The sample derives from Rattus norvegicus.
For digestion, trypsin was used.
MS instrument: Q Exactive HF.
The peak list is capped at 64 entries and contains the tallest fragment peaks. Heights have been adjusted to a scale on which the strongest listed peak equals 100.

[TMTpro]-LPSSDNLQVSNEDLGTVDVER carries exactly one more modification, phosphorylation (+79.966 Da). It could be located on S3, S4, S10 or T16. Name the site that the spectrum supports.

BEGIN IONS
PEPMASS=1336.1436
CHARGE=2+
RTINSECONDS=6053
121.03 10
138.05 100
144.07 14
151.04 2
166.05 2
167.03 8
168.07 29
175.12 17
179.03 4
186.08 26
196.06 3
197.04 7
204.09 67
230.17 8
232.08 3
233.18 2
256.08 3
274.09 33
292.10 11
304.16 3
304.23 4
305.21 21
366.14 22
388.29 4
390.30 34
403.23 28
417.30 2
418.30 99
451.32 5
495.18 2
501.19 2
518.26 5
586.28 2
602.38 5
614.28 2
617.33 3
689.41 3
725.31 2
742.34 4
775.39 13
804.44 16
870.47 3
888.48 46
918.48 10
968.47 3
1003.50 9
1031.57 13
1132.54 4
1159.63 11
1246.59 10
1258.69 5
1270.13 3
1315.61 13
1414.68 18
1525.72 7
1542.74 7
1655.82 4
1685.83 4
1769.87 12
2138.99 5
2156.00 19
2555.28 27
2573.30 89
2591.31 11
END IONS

When tested against b5 at 804.44, b7 at 1031.57 and b8 at 1159.63, the placement at S10 holds and the placement at S4 does not. ion(s): y7 at 775.39, y8 at 888.48 and y11 at 1246.59 | fits: S10 | does not fit: T16. The fragment evidence, b5 at 804.44, b7 at 1031.57 and b8 at 1159.63, agrees with S10 but not with S3. It is on S10, making the peptide [TMTpro]-LPSSDNLQVS[Phospho]NEDLGTVDVER.

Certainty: 99%
Labelled peaks:
| m/z | ion |
|---|---|
| 175.12 | y1 |
| 304.16 | y2 |
| 305.21 | intact tag |
| 390.30 | a1 |
| 403.23 | y3 |
| 418.30 | b1 |
| 501.19 | internal-PSSDN |
| 518.26 | y4 |
| 602.38 | b3 |
| 614.28 | internal-PSSDNL |
| 617.33 | y5 |
| 689.41 | b4 |
| 775.39 | y7 |
| 804.44 | b5 |
| 870.47 | y8-H2O |
| 888.48 | y8 |
| 918.48 | b6 |
| 1003.50 | y9 |
| 1031.57 | b7 |
| 1132.54 | y10 |
| 1159.63 | b8 |
| 1246.59 | y11 |
| 1258.69 | b9 |
| 1315.61 | y12-H3PO4 |
| 1414.68 | y13-H3PO4 |
| 1542.74 | y14-H3PO4 |
| 1655.82 | y15-H3PO4 |
| 1685.83 | b13-H3PO4 |
| 1769.87 | y16-H3PO4 |
| 2156.00 | y20-H3PO4 |